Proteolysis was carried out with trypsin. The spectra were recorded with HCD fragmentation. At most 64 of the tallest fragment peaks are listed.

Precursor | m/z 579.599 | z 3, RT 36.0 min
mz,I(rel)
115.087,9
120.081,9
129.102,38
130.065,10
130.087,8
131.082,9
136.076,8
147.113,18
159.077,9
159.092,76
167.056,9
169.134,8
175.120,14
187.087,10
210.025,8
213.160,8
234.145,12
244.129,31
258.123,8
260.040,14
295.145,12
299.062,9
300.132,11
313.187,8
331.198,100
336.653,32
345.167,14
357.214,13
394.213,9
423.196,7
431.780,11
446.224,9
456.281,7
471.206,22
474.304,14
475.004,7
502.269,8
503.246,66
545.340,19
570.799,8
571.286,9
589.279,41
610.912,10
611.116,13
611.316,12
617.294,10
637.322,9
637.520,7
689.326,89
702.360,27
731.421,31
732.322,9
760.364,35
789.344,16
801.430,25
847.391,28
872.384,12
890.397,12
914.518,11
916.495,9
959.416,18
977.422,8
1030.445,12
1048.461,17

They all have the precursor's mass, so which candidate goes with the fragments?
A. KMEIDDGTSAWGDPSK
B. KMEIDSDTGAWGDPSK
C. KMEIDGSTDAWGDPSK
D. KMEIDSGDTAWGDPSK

A
The counts of b and y ions that match are 16 for A, 12 for B, 12 for C and 12 for D.

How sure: very strong, 99%
Annotated peaks: 331.198 y3 | 689.326 y6 | 159.092 imm W | 503.246 y5 | 129.102 y1-H2O | 760.364 y7 | 336.653 y6-NH3 2+ | 847.391 y8 | 147.113 y1 | 959.416 b9-H2O | 1048.461 b10 | 789.344 b7 | 345.167 y6 2+ | 872.384 b8-H2O | 1030.445 b10-H2O | 890.397 b8 | 234.145 y2 | 617.294 b5 | 732.322 b6 | 131.082 internal GT-CO | 159.077 internal GT | 446.224 y4 | 258.123 internal AW | 313.187 y3-H2O | 130.087 y1-NH3 | 502.269 b4 | 977.422 b9